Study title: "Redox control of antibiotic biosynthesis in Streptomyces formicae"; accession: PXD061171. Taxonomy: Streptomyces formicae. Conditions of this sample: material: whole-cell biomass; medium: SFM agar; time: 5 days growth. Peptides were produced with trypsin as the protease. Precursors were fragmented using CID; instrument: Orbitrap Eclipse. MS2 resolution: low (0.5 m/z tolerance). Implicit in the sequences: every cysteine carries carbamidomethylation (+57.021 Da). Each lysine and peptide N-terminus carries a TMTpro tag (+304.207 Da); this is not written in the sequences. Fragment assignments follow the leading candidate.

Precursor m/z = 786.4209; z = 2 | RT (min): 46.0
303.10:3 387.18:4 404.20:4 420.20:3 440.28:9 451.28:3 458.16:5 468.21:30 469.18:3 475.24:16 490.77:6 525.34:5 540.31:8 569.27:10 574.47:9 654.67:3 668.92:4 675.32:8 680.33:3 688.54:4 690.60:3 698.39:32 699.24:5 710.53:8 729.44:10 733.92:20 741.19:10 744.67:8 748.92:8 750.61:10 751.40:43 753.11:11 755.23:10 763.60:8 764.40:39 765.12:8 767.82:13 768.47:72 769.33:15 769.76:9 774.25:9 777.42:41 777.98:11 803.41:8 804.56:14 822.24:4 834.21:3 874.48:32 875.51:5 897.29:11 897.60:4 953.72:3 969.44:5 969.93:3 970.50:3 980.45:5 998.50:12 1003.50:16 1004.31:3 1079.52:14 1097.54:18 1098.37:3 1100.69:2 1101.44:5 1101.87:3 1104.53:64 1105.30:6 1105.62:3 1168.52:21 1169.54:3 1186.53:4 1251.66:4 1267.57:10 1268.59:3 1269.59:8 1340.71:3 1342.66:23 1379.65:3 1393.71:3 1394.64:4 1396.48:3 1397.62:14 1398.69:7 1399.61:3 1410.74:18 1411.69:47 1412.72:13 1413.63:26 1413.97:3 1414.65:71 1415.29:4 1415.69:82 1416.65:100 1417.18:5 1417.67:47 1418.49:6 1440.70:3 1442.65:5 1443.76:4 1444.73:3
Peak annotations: 1104.53 -> y10, 751.40 -> b4-H2O, 777.42 -> prec-H2O 2+, 698.39 -> b3, 874.48 -> y8, 468.21 -> b1, 1168.52 -> b8, 1097.54 -> b7, 1003.50 -> y9, 475.24 -> y4, 769.33 -> b4, 1397.62 -> b10, 1079.52 -> b7-H2O, 998.50 -> b6, 897.29 -> b5, 569.27 -> b2, 440.28 -> a1, 574.47 -> y5, 803.41 -> y7, 1269.59 -> b9, 675.32 -> y6, 1398.69 -> b10 13C, 699.24 -> b3 13C, 458.16 -> y4-NH3, 980.45 -> b6-H2O, 875.51 -> y8 13C, 1251.66 -> b9-H2O, 387.18 -> y3-NH3, 404.20 -> y3, 680.33 -> b3-H2O, 1004.31 -> y9 13C, 1098.37 -> b7 13C, 469.18 -> b1 13C, 1169.54 -> b8 13C, 1379.65 -> b10-H2O, 303.10 -> y2
Best hit: YTEAQTVATQR, probability 99%
Formula: C61[13C]7H111N17[15N]2O23
Theoretical neutral mass: 1570.8276 Da
Precursor error: -0.2 ppm
Intensity explained: 37%
Bond coverage: 10 of 10
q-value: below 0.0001
Protein match: succinate-semialdehyde dehydrogenase (NADP(+)) (KY5_4868, A0A291QED9)
Species: Streptomyces formicae
Stretches of unproven order: none